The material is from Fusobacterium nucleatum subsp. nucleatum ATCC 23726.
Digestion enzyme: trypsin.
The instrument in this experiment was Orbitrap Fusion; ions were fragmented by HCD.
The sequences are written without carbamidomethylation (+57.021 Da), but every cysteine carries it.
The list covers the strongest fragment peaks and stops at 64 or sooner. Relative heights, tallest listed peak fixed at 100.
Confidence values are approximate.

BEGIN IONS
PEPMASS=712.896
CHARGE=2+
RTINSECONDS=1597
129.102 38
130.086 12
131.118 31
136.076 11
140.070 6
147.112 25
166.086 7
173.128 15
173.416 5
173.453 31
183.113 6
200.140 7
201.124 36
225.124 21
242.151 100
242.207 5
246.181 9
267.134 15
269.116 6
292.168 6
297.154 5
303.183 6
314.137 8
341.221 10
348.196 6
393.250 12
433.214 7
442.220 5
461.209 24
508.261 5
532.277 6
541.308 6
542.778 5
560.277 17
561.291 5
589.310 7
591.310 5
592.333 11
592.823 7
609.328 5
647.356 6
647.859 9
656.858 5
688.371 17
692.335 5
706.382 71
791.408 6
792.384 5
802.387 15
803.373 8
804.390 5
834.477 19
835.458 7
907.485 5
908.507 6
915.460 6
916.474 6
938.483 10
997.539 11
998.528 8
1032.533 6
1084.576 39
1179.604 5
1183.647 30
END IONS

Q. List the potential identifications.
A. LQVSYKPTDFVK
Confidence: 99%

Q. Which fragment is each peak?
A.
129.102	y1-H2O
130.086	y1-NH3
136.076	Imm-Y
147.112	y1
225.124	b2-NH3
242.151	b2
246.181	y2
292.168	internal YK
314.137	internal PTD
341.221	b3
393.250	y3
508.261	b9-NH3^2
542.778	y9^2
560.277	internal PTDFV
591.310	b5
592.333	y10^2
609.328	y5
647.356	y11-H2O^2
647.859	y11-H2O^2+i
688.371	y6-H2O
706.382	y6
834.477	y7
997.539	y8
1032.533	b9
1084.576	y9
1179.604	b10
1183.647	y10

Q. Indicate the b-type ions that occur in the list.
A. b2, b3, b5, b9 and b10.

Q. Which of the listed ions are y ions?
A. y1, y2, y3, y5, y6, y7, y8, y9 and y10.